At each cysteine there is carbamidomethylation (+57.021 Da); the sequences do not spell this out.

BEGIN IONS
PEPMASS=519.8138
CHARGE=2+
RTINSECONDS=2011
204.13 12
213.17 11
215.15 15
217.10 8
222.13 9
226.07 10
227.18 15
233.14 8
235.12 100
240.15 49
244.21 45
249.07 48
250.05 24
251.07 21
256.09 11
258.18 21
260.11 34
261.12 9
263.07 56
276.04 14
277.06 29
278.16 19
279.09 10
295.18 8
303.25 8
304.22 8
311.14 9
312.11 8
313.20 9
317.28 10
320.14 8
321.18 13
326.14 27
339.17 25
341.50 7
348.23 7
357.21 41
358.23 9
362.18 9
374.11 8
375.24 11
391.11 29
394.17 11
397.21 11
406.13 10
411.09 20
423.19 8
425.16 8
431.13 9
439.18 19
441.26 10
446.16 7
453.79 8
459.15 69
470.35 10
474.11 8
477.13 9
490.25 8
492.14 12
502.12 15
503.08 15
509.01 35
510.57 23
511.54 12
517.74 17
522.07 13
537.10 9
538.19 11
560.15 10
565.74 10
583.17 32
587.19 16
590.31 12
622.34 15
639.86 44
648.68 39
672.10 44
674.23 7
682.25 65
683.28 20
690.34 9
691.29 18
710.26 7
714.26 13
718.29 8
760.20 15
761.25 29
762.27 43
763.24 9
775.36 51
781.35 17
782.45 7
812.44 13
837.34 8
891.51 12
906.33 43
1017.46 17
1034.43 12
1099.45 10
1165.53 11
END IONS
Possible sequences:
* EKVPDLLPK (95%)
Chemical formula: C48H83N11O14
Calculated mass: 1037.6121 Da
Mass error: +0.9 ppm
Bonds covered: 3 of 8
From protein: Response regulator aspartate phosphatase H (rapH, Q59HN8)
Position in protein: 252-260
Precursor neutral mass: 1037.613 Da
Order taken from the database: E1-K2, V3-D5, P8-K9
Assignments: 226.07 (y2-H2O) | 240.15 (b2-H2O) | 244.21 (y2) | 258.18 (b2) | 339.17 (b3-H2O or y3-H2O) | 357.21 (y3 or b3) | 446.16 (y8-H2O++) | 470.35 (y4) | 682.25 (y6 or b6) | 781.35 (y7) | 782.45 (y7 13C)

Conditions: Organism: Bacillus subtilis subsp. subtilis NCIB 3610 = ATCC 6051 = DSM 10. Sample conditions: strain: NCIB 3610; material: pellicle biofilm cells; time: 28 h. Proteolysis was carried out with trypsin. Precursors were fragmented using HCD. Low-resolution MS/MS; allow 0.5 m/z on fragment masses.